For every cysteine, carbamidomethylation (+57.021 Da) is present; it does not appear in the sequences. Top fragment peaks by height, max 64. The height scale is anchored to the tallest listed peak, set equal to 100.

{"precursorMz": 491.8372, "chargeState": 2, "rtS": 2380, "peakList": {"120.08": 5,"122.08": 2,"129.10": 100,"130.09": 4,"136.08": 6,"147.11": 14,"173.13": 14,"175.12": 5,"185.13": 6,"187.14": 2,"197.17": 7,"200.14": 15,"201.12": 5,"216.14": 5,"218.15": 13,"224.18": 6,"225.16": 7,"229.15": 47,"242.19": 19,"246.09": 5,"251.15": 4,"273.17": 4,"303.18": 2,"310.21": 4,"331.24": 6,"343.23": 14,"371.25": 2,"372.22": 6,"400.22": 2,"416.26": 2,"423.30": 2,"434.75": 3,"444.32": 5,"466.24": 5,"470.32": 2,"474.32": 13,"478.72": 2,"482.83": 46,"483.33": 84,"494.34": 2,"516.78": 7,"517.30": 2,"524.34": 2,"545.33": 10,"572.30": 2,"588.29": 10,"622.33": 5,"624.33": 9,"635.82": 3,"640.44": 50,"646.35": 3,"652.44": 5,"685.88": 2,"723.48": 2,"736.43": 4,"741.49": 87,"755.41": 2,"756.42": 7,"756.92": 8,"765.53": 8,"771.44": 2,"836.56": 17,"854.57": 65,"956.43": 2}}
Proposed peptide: KLTPVLLAK
Probability: 0.99
Runners-up: none found
PTMs: none | Molecular formula: C47H87N11O11 | Explained intensity: 73% | Source protein: Dynactin subunit 2 (DCTN2, Q13561) | Residues whose order the peaks leave open: P4-V5
Peak annotations: 129.10 y1-H2O, 130.09 y1-NH3, 147.11 y1, 185.13 int(LA), 200.14 y2-H2O, 201.12 y2-NH3, 218.15 y2, 224.18 b2-H2O, 225.16 b2-NH3, 242.19 b2, 310.21 int(PVL), 331.24 y3, 343.23 b3, 371.25 y7++, 423.30 int(PVLL), 444.32 y4, 482.83 prec-H2O++, 483.33 prec-NH3++, 494.34 int(PVLLA), 640.44 y6, 652.44 b6, 723.48 y7-H2O, 741.49 y7, 765.53 b7, 836.56 b8, 854.57 y8

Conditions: Sample organism: Homo sapiens. The fragmentation method was HCD.